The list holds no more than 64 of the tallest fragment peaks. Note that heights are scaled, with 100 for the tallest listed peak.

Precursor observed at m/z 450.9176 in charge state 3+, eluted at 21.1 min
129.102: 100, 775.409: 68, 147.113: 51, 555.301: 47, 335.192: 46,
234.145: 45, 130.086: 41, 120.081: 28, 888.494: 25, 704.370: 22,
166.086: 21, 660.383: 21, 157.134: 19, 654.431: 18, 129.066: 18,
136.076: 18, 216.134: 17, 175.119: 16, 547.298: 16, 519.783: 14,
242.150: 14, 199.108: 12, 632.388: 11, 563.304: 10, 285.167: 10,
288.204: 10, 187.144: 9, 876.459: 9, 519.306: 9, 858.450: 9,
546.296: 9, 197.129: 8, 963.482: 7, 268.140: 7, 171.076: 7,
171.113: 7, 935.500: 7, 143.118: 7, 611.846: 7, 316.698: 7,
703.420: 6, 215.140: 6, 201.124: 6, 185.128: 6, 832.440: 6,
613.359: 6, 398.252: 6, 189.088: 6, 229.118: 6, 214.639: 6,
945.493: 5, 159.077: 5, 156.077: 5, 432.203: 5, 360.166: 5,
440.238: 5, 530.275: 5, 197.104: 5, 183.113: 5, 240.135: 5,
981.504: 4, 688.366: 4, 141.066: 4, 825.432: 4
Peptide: GAIAGRYVLDTSK (confident)
Theoretical neutral mass: 1349.7303 Da; Explained intensity: 48%; Bond coverage: 8 of 12; Protein: alcohol dehydrogenase (AA0117_g6500, A0A177DK14); Stretches of unproven order: G1-A2, G5-R6, Y7-V8, L9-D10
Ions assigned: {"147.113": "y(1)", "234.145": "y(2)", "335.192": "y(3)", "563.304": "y(5)", "825.432": "y(7)", "519.783": "y(9)++", "555.301": "y(10)++", "611.846": "y(11)++", "129.066": "b(2)", "242.150": "b(3)", "129.102": "y(1)-H2O", "130.086": "y(1)-NH3", "216.134": "y(2)-H2O", "546.296": "y(10)-H2O++", "285.167": "AGR internal", "398.252": "IAGR internal", "136.076": "Y immonium"}

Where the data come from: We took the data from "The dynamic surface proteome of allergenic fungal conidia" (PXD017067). Conditions of this sample: organism: Alternaria alternata; material: resting conidia. Protease used: trypsin. The spectra were recorded on Q Exactive.